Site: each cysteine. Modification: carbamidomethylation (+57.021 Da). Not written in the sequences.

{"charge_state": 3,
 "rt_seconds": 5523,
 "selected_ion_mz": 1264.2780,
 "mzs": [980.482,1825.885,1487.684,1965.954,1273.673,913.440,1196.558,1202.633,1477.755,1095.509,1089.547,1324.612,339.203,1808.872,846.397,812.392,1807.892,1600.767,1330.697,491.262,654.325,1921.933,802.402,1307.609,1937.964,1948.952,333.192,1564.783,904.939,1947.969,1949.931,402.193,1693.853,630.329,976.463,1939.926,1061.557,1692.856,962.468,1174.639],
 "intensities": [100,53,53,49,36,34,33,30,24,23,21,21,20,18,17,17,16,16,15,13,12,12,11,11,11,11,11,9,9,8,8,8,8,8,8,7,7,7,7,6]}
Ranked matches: {"GGMRPFGVSSILAGFSQDGTPQIYQTDPAGTYSAWK": "confident, 99%"}
Modified residues: none | Elemental formula: C170H252N44O53S | Theoretical neutral mass: 3789.8097 Da | Precursor error: +0.6 ppm | Explained intensity: 92% | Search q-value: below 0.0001 | Source protein: Proteasome subunit alpha type (Esi_0003_0161, D7FW08) | Location: 124-159 | Taxon: Ectocarpus siliculosus | Measured neutral mass: 3789.812 Da
Peak labels: 333.192 is y2, 339.203 is int. PQI, 402.193 is b4, 491.262 is y4, 630.329 is int. PQIYQ, 654.325 is y5, 802.402 is b8, 812.392 is y7, 904.939 is y16-17^2, 913.440 is y16^2, 962.468 is y9-18, 976.463 is b10, 980.482 is y9, 1061.557 is a11, 1089.547 is b11, 1095.509 is y10, 1174.639 is a12, 1196.558 is y11, 1202.633 is b12, 1273.673 is b13, 1307.609 is y12-17, 1324.612 is y12, 1330.697 is b14, 1477.755 is b15, 1487.684 is y13, 1564.783 is b16, 1600.767 is y14, 1692.856 is b17, 1693.853 is b17 13C, 1807.892 is b18, 1808.872 is y16-17, 1825.885 is y16, 1937.964 is a20, 1965.954 is b20

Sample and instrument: Taxonomy: Ectocarpus siliculosus. Recorded for this sample: strain: Ec32; material: histones from isolated nuclei; extract: acid-extracted histones, SDS-PAGE gel band, protease digest. The digesting enzyme was trypsin. Instrument: Q Exactive HF-X; fragmentation: HCD.